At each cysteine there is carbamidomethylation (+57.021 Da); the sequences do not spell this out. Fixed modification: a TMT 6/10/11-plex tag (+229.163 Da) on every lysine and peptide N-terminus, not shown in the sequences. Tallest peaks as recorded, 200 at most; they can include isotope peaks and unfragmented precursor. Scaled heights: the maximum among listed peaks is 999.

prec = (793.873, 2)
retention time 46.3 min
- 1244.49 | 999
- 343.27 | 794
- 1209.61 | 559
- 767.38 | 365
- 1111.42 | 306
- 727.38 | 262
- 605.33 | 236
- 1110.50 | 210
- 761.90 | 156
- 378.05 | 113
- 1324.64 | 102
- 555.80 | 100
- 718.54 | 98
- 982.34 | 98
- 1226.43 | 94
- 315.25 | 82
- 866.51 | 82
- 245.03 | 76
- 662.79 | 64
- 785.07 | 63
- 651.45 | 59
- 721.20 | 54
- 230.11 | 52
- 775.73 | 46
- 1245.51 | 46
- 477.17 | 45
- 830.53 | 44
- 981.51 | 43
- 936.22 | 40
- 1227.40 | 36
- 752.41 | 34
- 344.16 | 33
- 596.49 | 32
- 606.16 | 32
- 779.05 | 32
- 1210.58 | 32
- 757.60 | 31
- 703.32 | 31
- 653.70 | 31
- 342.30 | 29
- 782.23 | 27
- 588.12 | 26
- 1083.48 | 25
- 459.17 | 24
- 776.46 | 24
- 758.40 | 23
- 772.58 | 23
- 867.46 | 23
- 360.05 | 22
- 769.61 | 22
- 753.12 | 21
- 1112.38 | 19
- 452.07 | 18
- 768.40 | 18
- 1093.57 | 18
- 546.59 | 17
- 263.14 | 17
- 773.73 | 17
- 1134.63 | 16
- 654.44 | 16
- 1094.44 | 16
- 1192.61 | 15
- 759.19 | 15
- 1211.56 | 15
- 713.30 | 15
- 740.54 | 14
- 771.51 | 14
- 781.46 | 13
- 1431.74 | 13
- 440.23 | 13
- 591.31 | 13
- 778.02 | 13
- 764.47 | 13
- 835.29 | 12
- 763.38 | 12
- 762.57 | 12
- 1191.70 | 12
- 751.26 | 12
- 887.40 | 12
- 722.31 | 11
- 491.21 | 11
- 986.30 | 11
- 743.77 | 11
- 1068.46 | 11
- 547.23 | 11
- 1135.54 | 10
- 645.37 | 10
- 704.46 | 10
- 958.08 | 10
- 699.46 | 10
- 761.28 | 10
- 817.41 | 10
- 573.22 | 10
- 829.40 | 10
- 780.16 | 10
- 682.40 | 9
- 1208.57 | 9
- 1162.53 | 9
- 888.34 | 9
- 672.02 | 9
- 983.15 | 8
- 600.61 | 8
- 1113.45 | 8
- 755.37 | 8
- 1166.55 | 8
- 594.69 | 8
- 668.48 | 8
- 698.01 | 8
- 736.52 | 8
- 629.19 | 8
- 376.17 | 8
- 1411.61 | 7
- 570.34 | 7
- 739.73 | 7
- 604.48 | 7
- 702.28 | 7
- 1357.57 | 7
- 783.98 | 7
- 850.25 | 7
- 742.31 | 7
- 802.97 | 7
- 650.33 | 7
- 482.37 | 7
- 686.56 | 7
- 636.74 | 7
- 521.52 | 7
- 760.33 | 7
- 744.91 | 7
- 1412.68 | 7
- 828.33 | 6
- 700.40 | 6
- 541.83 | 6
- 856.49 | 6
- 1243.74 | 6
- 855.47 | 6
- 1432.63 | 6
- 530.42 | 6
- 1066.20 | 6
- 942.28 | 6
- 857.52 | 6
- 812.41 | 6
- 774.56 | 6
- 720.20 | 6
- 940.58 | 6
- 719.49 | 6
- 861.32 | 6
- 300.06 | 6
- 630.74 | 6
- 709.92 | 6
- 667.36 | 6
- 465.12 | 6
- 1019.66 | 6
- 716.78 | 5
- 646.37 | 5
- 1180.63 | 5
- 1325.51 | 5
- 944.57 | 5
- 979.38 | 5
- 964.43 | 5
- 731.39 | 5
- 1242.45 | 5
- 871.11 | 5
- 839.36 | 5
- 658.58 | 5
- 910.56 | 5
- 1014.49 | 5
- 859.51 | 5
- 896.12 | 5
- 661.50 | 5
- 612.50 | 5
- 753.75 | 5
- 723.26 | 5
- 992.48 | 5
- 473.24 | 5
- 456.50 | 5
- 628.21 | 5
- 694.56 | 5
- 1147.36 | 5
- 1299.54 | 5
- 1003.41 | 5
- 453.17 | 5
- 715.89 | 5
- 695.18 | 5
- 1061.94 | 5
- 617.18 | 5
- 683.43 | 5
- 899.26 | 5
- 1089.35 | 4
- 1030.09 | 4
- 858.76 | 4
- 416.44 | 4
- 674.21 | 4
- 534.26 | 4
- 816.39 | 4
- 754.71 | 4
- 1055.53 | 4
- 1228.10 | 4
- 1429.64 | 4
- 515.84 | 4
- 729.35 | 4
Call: LPPNTNDEVDED
Reliability: very high
Theoretical neutral mass: 1585.7311 Da; Matched intensity: 52%; Cleavages seen: 8 of 11; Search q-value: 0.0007; Source protein: Splicing factor 3B subunit 3 (SF3B3, Q15393)
Peak labels: 245.03: y2-18; 315.25: a1; 343.27: b1; 360.05: y3-18; 378.05: y3; 459.17: y4-18; 477.17: y4; 588.12: y5-18; 651.45: b4; 703.32: y6-18; 704.46: y6-18 isotope; 721.20: y6; 722.31: y6 isotope; 752.41: b5; 785.07: parent-18^2; 866.51: b6; 867.46: b6 isotope; 936.22: y8; 981.51: b7; 1110.50: b8; 1209.61: b9; 1210.58: b9 isotope; 1226.43: y11-18; 1244.49: y11; 1245.51: y11 isotope; 1324.64: b10; 1325.51: b10 isotope

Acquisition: Taxon: Homo sapiens. The sample: run type: fraction series; strain: Jurkat; material: cells; health: T-cell acute lymphoblastic leukemia cell line; time: 4 hours; tmt channels: vehicle (DMSO) x3, ALV1 1 µM, ALV2 1 µM; fraction: 6. The digestion used trypsin. Run on Orbitrap Fusion Lumos, fragmented with CID. Low-resolution MS/MS; allow 0.5 m/z on fragment masses.